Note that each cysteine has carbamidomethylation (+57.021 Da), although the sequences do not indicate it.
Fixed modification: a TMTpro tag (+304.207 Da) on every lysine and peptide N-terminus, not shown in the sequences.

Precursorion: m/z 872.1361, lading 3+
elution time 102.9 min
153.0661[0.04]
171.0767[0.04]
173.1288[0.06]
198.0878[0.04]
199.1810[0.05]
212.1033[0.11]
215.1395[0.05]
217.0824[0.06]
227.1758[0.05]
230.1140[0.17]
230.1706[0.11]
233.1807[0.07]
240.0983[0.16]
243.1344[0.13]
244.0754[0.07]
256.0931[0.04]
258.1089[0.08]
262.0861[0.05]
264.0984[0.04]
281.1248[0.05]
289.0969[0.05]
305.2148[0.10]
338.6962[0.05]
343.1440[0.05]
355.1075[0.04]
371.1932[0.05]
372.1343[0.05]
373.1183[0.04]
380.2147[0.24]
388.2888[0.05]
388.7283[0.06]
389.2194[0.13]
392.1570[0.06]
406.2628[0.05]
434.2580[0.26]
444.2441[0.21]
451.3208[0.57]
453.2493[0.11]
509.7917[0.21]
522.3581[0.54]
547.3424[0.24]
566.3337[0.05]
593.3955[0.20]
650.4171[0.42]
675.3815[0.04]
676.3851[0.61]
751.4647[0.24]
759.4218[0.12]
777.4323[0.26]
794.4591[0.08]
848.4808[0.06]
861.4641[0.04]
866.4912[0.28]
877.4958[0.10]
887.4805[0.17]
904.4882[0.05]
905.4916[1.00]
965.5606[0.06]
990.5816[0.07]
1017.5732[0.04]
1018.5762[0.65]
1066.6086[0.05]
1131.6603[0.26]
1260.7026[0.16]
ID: ELETQLLEQCTVDTGAAK
ID confidence: 99%
Explained intensity: 78%
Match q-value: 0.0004
Protein match: Actin related protein 10 (Actr10, A0A8I6A8R4)
Protein positions: 174-191
Organism: Rattus norvegicus
Marked peaks: 905.49 is b5, 1018.58 is b6, 676.39 is b3, 451.32 is y1, 522.36 is y2, 650.42 is y4, 866.49 is y6, 777.43 is b4, 1131.66 is b7, 434.26 is b1, 547.34 is b2, 751.46 is y5, 593.40 is y3, 230.11 is internal TQ, 887.48 is b5-H2O, 1260.70 is b8, 240.10 is internal EQ-H2O, 243.13 is internal LE, 759.42 is b4-H2O, 212.10 is internal TQ-H2O, 305.21 is tag ion, 877.50 is a5, 258.11 is internal EQ, 244.08 is internal CT-H2O, 990.58 is a6, 965.56 is y7, 848.48 is y6-H2O, 217.08 is internal DT, 1066.61 is y8, 227.18 is internal LL, 371.19 is internal LEQ, 289.10 is internal QC, 199.18 is internal LL-CO, 215.14 is internal LE-CO, 262.09 is internal CT, 406.26 is a1

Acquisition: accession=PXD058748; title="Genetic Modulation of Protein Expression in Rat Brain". The sample material stems from Rattus norvegicus. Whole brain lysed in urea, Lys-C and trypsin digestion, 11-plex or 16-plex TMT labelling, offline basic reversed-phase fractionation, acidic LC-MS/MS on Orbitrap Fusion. Conditions of this sample: material: whole brain. The proteins were cleaved with trypsin. These are HCD spectra acquired on Orbitrap Fusion.